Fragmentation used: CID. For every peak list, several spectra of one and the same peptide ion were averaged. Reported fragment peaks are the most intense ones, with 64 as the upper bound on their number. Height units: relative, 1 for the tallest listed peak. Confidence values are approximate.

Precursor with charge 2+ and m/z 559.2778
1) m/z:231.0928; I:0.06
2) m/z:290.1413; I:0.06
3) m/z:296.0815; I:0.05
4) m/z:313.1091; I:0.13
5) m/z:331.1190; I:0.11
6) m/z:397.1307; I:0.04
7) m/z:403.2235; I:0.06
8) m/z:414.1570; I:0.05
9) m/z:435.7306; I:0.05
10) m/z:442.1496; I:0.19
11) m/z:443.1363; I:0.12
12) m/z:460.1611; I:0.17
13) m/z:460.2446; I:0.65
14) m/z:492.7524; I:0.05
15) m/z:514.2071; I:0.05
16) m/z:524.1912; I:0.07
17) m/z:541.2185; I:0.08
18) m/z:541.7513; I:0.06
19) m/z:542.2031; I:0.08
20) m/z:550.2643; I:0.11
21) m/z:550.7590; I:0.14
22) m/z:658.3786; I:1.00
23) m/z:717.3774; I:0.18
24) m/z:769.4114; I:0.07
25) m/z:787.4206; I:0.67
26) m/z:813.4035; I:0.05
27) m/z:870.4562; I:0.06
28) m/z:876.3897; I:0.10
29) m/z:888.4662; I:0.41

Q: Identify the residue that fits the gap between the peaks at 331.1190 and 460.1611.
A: For a gap of 129.0421, the match is glutamate (E), with residue mass 129.0426.

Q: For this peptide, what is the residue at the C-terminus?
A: Arginine, symbol R.

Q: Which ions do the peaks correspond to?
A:
ion	m/z
y2	290.14
y3	403.22
y4	460.24
y6	658.38
y7	787.42
y8	888.47
b3	331.12
b4	460.16
y7-H2O	769.41
y8-H2O	870.46
y8-H2O++	435.73
y9-H2O++	492.75
b3-H2O	313.11
b4-H2O	442.15
b4-NH3	443.14
b5-H2O	541.22
b5-NH3	542.20
parent-H2O++	550.26
parent-NH3++	550.76
int TE	231.09

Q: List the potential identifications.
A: {"DNTEVVGIDR": "confident, 99%"}

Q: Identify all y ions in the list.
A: y2, y3, y4, y6, y7 and y8.

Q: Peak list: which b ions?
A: b3 and b4.

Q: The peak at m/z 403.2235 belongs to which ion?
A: m/z 403.2235 represents y3, namely the last 3 residues (IDR), charge 1+.

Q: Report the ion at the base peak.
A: The signal at m/z 658.3786 corresponds to y6, namely the last 6 residues (VVGIDR), charge 1+.